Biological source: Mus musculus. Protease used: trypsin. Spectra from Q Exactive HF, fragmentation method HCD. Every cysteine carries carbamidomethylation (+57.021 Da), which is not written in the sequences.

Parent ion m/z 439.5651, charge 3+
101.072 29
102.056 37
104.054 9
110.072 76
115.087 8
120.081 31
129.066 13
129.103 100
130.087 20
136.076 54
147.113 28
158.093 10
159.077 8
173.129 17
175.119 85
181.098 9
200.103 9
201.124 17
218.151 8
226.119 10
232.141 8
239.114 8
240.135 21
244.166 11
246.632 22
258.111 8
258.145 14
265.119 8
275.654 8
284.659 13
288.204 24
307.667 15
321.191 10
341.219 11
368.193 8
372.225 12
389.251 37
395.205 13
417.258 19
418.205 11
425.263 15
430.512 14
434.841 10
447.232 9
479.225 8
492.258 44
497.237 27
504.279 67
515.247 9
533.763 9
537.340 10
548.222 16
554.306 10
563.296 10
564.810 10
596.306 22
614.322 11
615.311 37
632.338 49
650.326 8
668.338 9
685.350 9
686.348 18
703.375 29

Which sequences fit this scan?
EKQEVAQDTLR
Chance of being right: 99%

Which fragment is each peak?
101.072 (Q immonium) | 102.056 (a1+) | 158.093 (y1-NH3+) | 175.119 (y1+) | 200.103 (int(AQ)) | 240.135 (b2-H2O+) | 258.111 (int(QE)) | 258.145 (b2+) | 288.204 (y2+) | 368.193 (b3-H2O+) | 372.225 (y3-NH3+) | 389.251 (y3+) | 497.237 (b4-H2O+) | 504.279 (y4+) | 515.247 (b4+) | 596.306 (b5-H2O+) | 614.322 (b5+) | 615.311 (y5-NH3+) | 632.338 (y5+) | 685.350 (b6+) | 686.348 (y6-NH3+) | 703.375 (y6+)
Likely also present: EANHNVSAPYGR, 3+, precursor 438.88. Ions: 232.141 (y2+) | 395.205 (y3+) | 492.258 (y4+) | 563.296 (y5+) | 650.326 (y6+)